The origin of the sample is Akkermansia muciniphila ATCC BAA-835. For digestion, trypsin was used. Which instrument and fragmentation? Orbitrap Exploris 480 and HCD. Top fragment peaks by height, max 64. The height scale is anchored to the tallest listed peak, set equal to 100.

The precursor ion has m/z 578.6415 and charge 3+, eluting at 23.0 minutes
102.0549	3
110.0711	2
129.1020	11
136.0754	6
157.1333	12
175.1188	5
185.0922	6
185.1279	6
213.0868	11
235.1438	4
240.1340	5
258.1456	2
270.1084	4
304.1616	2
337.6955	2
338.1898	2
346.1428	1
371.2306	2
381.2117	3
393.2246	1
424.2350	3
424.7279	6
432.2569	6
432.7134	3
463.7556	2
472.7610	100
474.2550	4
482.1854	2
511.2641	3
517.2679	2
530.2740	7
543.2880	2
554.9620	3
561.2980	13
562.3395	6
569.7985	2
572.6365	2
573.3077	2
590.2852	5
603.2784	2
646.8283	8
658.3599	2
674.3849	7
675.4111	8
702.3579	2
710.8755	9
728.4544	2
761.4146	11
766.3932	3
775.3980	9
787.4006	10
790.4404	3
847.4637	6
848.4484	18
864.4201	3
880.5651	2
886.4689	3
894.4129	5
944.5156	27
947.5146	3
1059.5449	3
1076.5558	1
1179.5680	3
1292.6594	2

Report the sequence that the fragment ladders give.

A precursor at m/z 578.6415 with charge 3+ means a neutral mass of 1732.903 Da.

y ladder from the C-terminus, baseline water + proton = 19.018:
y1 175.1188: +156.1010 = R
y2 304.1616: +129.0428 = E
y3 432.2569: +128.0953 = K
y4 561.2980: +129.0411 = E
y5 674.3849: +113.0869 = L/I
y6 761.4146: +87.0297 = S
y7 848.4484: +87.0338 = S
y8 947.5146: +99.0662 = V
y9 1076.5558: +129.0412 = E
y10 1179.5680: +103.0122 = C
y11 1292.6594: +113.0914 = L/I
From: last y ion; to: whole peptide (MH+); difference: 441.25 = a gap (residues unknown)

Beginning at a proton (1.007), read the b ions from the N-terminus:
b2 185.1279: +184.1206 = possibly A + L/I (order not shown)
b ion 658.3599: +473.2320 = a gap (residues unknown)
b ion 787.4006: +129.0407 = E
b ion 886.4689: +99.0683 = V

The complement of y 1292.6594 lies 257.13 from b 185.1279: possibly A + W, or E + K, or R + T (order not shown)

Result: <184.1206><257.13>LCEVSSLEKER, incomplete where a mass is shown. L = Leu or Ile.

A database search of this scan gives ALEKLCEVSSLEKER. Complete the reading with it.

The gap of 184.1206 is AL, calculated 184.121.
The gap of 257.13 is EK, calculated 257.138.
Whole peptide: calculated 1732.903 Da, measured 1732.903.

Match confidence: near certain
Annotation: 102.0549 imm(E); 157.1333 a2; 175.1188 y1; 185.1279 b2; 240.1340 internal EK-18; 258.1456 internal EK; 304.1616 y2; 337.6955 y5^2; 346.1428 internal LCE; 371.2306 internal LEK; 381.2117 y6^2; 424.7279 y7^2; 432.2569 y3; 474.2550 y12^3; 517.2679 y13^3; 530.2740 y9-17^2; 543.2880 y4-18; 554.9620 y14^3; 561.2980 y4; 572.6365 precursor-18^3; 590.2852 y10^2; 646.8283 y11^2; 658.3599 b6; 674.3849 y5; 702.3579 y12-17^2; 710.8755 y12^2; 761.4146 y6; 766.3932 y13-18^2; 775.3980 y13^2; 787.4006 b7; 848.4484 y7; 886.4689 b8; 947.5146 y8; 1076.5558 y9; 1179.5680 y10; 1292.6594 y11